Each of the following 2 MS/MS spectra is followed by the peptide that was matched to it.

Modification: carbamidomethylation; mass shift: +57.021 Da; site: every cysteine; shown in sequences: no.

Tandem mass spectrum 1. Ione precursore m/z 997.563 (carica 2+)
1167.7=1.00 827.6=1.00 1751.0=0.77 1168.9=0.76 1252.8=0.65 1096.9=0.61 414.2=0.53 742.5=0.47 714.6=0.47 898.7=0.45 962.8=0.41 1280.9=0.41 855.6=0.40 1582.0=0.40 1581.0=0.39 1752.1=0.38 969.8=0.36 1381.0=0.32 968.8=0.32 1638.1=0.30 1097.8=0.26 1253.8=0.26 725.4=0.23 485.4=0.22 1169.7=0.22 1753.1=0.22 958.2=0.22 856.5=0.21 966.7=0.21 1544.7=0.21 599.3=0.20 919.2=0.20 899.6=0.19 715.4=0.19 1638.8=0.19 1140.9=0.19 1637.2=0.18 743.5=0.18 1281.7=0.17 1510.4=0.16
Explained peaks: {"414.2": "y4", "485.4": "y5 +A", "742.5": "y7 +QE", "855.6": "y8 +L", "968.8": "y9 +L", "1096.9": "y10 +Q", "1167.7": "y11 +A", "1280.9": "y12 +I", "714.6": "b7", "827.6": "b8 +I", "898.7": "b9 +A", "1252.8": "b12 +QLL", "1381.0": "b13 +Q", "1581.0": "b15 +EA", "1638.1": "b16 +G", "1751.0": "b17 +L", "725.4": "y7-17", "743.5": "y7 13C", "856.5": "y8 13C", "899.6": "b9 13C", "1097.8": "y10 13C", "1168.9": "y11 13C", "1253.8": "b12 13C", "1281.7": "y12 13C", "1582.0": "b15 13C", "1752.1": "b17 13C"}
Shortlist: {"DPSSTLLIAQLLQEAGLPK": "confident, 99%"}
Share of listed intensity explained: 78%; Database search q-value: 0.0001; Neutral mass: 1993.111 Da

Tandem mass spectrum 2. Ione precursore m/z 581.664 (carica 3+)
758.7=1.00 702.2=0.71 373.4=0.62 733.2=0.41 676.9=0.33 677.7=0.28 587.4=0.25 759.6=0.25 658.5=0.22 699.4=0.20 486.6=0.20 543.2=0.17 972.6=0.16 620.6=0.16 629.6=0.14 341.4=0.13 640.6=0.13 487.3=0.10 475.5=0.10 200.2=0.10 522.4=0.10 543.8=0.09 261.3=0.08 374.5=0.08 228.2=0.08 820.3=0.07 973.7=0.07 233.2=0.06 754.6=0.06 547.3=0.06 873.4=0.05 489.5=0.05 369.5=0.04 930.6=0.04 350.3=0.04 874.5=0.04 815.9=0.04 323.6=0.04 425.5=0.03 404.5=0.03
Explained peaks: {"373.4": "y3 +PTR", "587.4": "y5 +TL", "658.5": "y6 +A", "261.3": "b2 +FL", "758.7": "b7", "873.4": "b8 +D", "972.6": "b9 +V", "543.8": "b10^2+ +L", "629.6": "b12^2+ +AT", "640.6": "y6-18", "754.6": "y7-17", "733.2": "y14-18^2+", "620.6": "b12-18^2+", "676.9": "b13-18^2+", "233.2": "a2", "489.5": "a5", "486.6": "y4 or b9^2+", "374.5": "y3 13C", "759.6": "b7 13C", "874.5": "b8 13C", "973.7": "b9 13C"}
Shortlist: {"FLAANQIDVLATLPTR": "fairly confident, 95%"}
Share of listed intensity explained: 65%; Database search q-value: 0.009; Neutral mass: 1741.970 Da

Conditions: Protease: trypsin. These spectra were measured on LTQ Orbitrap Velos. Fragment tolerance: 0.5 m/z.